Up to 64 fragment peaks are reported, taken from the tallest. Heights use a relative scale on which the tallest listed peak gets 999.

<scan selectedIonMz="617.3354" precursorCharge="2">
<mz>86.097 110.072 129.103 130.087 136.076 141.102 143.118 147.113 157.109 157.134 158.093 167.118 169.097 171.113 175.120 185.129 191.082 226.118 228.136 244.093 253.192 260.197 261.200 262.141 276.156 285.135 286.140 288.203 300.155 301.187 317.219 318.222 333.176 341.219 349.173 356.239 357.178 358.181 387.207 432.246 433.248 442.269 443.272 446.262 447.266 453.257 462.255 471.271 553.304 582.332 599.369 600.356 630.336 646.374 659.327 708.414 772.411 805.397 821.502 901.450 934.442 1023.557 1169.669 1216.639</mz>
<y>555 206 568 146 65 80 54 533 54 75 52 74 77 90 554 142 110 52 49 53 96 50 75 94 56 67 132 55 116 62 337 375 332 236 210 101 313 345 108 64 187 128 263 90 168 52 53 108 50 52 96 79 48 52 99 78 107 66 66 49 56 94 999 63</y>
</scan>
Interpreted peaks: y1+ +K (147.113), y2+ +D (262.141), y3+ +S (349.173), y4+ +I (462.255), b5+ (659.327), b6+ +L (772.411), y1-H2O+ (129.103), y1-NH3+ (130.087), b6-CH4SO+ (708.414), b7-CH4SO+ (821.502), b9-CH4SO+ (1023.557), a3+ (356.239), L/I immonium (86.097)
Best hit: RQVM[Oxidation]QLISDK
Confidence in the match: very high
Other possibilities: none
Modifications: oxidation on M4
Molecular formula: C51H92N16O17S
Mass error: +1.2 ppm
Explained intensity: 27%
Cleavages seen: 5 of 9
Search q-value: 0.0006
Protein: Large ribosomal subunit protein bL17 (rplQ, A0ABY3Z470)
Protein's organism: Streptomyces rimosus
Precursor neutral mass: 1232.656 Da
Residues whose order the peaks leave open: R1-Q5

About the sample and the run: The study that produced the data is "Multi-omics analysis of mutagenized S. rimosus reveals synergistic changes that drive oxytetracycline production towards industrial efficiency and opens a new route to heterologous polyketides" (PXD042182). This one is from Streptomyces rimosus subsp. rimosus. Sample conditions: material: cells. The enzyme used for digestion was trypsin. Analysis was carried out on Q Exactive HF. Where isotope peaks gave a fragment's charge, it was converted to its singly charged m/z.